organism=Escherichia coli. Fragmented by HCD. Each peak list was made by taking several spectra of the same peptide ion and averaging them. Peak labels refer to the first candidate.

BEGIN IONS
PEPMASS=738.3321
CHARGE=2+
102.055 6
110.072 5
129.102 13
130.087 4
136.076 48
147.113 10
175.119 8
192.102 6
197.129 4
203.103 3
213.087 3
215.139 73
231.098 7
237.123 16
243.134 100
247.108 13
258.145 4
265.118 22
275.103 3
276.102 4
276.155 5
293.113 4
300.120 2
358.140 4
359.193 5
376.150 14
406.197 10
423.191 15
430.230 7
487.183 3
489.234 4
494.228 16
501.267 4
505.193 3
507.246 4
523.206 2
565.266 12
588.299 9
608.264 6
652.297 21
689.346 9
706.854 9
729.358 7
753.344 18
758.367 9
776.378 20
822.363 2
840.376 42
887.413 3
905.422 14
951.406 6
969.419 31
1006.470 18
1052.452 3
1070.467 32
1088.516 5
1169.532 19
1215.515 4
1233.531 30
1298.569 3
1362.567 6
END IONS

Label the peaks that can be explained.
- 102.055: imm. E
- 129.102: y1-H2O
- 130.087: y1-NH3
- 136.076: imm. Y
- 147.113: y1
- 203.103: int. TE-CO
- 213.087: int. TE-H2O
- 215.139: a2
- 231.098: int. TE
- 237.123: int. YT-CO
- 243.134: b2
- 247.108: int. YT-H2O
- 258.145: y2-H2O
- 265.118: int. YT
- 275.103: int. EY-H2O
- 276.155: y2
- 293.113: int. EY
- 359.193: y3-CH4SO
- 406.197: b3
- 423.191: y3
- 430.230: y4-CH4SO
- 489.234: b4-H2O
- 494.228: y4
- 501.267: y5-CH4SO
- 507.246: b4
- 523.206: int. EYTE
- 565.266: y5
- 588.299: y6-CH4SO
- 608.264: y11-H2O(2+)
- 652.297: y6
- 689.346: y7-CH4SO
- 753.344: y7
- 776.378: y8-CH4SO
- 822.363: y8-H2O
- 840.376: y8
- 905.422: y9-CH4SO
- 951.406: y9-H2O
- 969.419: y9
- 1006.470: y10-CH4SO
- 1052.452: y10-H2O
- 1070.467: y10
- 1169.532: y11-CH4SO
- 1215.515: y11-H2O
- 1233.531: y11
- 1298.569: y12-CH4SO
- 1362.567: y12

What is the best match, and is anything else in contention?
* IEYTESTSAAM[Oxidation]EK, 0.99

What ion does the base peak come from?
That peak, m/z 243.134, is b2: the first 2 residues (IE), charge 1+.